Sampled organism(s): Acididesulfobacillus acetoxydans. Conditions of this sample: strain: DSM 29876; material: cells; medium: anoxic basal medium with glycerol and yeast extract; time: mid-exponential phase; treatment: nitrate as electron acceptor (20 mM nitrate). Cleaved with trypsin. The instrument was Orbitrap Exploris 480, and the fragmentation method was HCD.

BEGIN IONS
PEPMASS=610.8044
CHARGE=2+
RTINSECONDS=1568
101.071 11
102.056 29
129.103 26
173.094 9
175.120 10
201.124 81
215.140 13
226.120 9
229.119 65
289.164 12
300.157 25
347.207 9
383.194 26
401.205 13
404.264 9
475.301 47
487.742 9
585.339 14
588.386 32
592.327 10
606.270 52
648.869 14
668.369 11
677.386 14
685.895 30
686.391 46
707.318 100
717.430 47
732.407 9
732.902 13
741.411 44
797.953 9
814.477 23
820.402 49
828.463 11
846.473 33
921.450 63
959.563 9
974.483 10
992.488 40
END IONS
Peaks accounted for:
y(1): 175.120
y(2): 289.164
y(5): 606.270
y(6): 707.318
y(7): 820.402
y(8): 921.450
y(9): 992.488
b(2): 229.119
b(3): 300.157
b(4): 401.205
y(9)-H2O: 974.483
y(9)-H2O^2: 487.742
b(4)-H2O: 383.194
a(2): 201.124
AT internal: 173.094
TL internal: 215.140
immonium E: 102.056
Shortlist:
1. DLATLTGMENR 99%
Elemental formula: C49H85N15O19S
Precursor error: +6.2 ppm
Backbone bonds with an ion: 7 of 10
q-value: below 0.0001
Source protein: ATP-dependent 6-phosphofructokinase (pfkA, A0A8S0WH36)
Protein positions: 267-277
Species: Acididesulfobacillus acetoxydans
Neutral mass: 1219.594 Da